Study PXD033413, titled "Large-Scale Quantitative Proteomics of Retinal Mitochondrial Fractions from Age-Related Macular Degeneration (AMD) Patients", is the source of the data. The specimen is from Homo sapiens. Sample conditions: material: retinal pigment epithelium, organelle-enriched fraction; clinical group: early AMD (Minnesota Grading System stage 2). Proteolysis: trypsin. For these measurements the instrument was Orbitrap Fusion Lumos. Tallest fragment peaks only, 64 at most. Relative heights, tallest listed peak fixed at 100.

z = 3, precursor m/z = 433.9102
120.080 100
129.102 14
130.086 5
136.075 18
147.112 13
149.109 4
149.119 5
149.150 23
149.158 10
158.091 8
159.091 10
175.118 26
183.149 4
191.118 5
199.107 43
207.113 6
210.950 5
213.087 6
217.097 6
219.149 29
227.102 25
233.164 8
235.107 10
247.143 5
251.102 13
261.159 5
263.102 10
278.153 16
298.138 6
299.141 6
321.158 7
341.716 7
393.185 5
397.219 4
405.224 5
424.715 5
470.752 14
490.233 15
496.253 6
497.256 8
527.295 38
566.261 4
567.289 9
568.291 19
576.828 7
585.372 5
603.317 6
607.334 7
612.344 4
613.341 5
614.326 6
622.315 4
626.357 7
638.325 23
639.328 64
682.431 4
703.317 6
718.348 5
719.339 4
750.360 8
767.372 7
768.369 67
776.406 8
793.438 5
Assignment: FVLFYTTRPR, 99%
PTMs: none; Molecular formula: C63H94N16O14; Theoretical neutral mass: 1298.7135 Da; Explained intensity: 32%; Bonds covered: 5 of 9; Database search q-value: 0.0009; Protein: Equilibrative nucleoside transporter 4 (SLC29A4, Q7RTT9); Protein positions: 257-266; Neutral mass: 1298.709 Da
Labelled peaks:
175.118  y1 +R
793.438  y6
397.219  y6++
470.752  y7++ +F
527.295  y8++ +L
576.828  y9++ +V
247.143  b2 +FV
158.091  y1-NH3
613.341  y5-NH3
776.406  y6-NH3
219.149  a2
120.080  immonium F
136.075  immonium Y